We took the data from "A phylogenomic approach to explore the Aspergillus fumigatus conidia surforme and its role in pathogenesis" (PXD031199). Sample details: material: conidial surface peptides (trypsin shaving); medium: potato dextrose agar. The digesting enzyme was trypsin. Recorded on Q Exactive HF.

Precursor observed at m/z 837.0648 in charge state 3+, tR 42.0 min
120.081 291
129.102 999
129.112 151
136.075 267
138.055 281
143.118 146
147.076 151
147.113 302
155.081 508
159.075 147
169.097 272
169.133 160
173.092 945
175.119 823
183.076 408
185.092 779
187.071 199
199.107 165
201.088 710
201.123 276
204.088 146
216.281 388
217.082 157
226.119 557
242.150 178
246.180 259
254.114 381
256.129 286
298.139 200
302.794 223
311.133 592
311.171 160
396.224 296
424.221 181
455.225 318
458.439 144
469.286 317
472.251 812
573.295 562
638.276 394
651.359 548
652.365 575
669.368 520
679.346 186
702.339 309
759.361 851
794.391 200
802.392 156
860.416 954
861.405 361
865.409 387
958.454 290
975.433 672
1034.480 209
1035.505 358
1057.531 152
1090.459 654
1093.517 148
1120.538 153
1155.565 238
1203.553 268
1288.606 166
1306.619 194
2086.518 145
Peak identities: [(175.12, "y1"), (472.25, "y4"), (573.30, "y5"), (702.34, "y6"), (759.36, "y7"), (860.42, "y8"), (975.43, "y9"), (1090.46, "y10"), (1203.55, "y11"), (1034.48, "y19²⁺"), (201.09, "b2"), (669.37, "b7"), (1306.62, "b13"), (455.23, "y4-NH3"), (183.08, "b2-H2O"), (254.11, "b3-H2O"), (311.13, "b4-H2O"), (424.22, "b5-H2O"), (651.36, "b7-H2O"), (1288.61, "b13-H2O"), (173.09, "a2"), (159.08, "internal-TG"), (169.10, "internal-PA"), (187.07, "internal-AD"), (199.11, "internal-TP"), (217.08, "internal-DT"), (226.12, "internal-PQ"), (242.15, "internal-AGL"), (298.14, "internal-PAE"), (638.28, "internal-PPQEAD"), (129.11, "imm R")]
Proposed peptide: EAAGLARPPQEADLDDTGETPAER (prob. 99%)
Monoisotopic mass: 2508.1728 Da
Error: -0.1 ppm
Intensity explained: 58%
Bonds covered: 12 of 23
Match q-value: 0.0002
Observed mass: 2508.173 Da
Residues the ladder does not order: E1-A2, A3-L5, A6-R7, P8-D13, P21-E23